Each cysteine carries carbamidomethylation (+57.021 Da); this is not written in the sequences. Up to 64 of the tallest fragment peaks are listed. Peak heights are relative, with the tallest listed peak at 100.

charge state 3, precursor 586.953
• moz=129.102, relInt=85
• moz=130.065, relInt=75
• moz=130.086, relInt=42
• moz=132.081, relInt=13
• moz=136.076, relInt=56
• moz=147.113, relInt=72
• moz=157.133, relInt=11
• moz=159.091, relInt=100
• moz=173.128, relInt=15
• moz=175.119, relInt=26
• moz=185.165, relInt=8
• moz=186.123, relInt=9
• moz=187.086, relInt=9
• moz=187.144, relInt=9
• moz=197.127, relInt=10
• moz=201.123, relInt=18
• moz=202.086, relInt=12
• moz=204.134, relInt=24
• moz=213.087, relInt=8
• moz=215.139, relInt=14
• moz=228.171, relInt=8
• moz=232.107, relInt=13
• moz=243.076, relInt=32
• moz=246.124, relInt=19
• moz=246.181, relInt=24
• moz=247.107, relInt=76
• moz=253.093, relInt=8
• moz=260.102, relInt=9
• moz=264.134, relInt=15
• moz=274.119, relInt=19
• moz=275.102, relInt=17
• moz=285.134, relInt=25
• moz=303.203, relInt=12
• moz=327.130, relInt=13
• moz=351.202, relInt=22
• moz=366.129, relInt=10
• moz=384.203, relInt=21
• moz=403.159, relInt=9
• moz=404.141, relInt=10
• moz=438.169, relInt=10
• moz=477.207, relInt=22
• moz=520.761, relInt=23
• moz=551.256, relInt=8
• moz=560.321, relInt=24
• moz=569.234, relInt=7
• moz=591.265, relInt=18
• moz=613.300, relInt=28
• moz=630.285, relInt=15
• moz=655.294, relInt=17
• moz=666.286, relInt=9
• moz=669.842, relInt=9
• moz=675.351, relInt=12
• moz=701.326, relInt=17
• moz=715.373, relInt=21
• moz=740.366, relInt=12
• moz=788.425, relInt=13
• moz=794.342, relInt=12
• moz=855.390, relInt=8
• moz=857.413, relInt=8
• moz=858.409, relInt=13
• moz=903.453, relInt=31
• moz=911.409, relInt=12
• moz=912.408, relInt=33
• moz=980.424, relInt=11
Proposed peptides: {"QYELGGAHDIDAGWVK": "99%"}
PTMs: none
Calculated monoisotopic mass: 1757.8373 Da
Bond coverage: 9 of 15
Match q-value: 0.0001
Neutral mass: 1757.837 Da
Explained peaks: 147.113 y1, 246.181 y2, 560.321 y5, 675.351 y6, 788.425 y7, 903.453 y8, 520.761 y9++, 613.300 y12++, 669.842 y13++, 129.102 y1-H2O, 130.086 y1-NH3, 228.171 y2-H2O, 274.119 b2-H2O, 275.102 b2-NH3, 403.159 b3-H2O, 404.141 b3-NH3, 630.285 b6-H2O, 701.326 b7-H2O, 477.207 b9-H2O++, 591.265 b11-H2O++, 655.294 b13-H2O++, 264.134 a2, 253.093 internal HD, 136.076 Imm-Y, 159.091 Imm-W

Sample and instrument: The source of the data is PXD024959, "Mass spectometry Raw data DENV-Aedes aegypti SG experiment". Species listed for the study: Aedes aegypti and Dengue virus. The study looks for Aedes aegypti salivary gland proteins that bind dengue virus particles. Sucrose-purified DENV2 virions were incubated with or without salivary gland extract, re-purified on a sucrose gradient and analysed by LC-MS/MS in three biological replicates. Candidate binders were then tested by RNAi in cells and mosquitoes. The protein sample was treated with trypsin for digestion.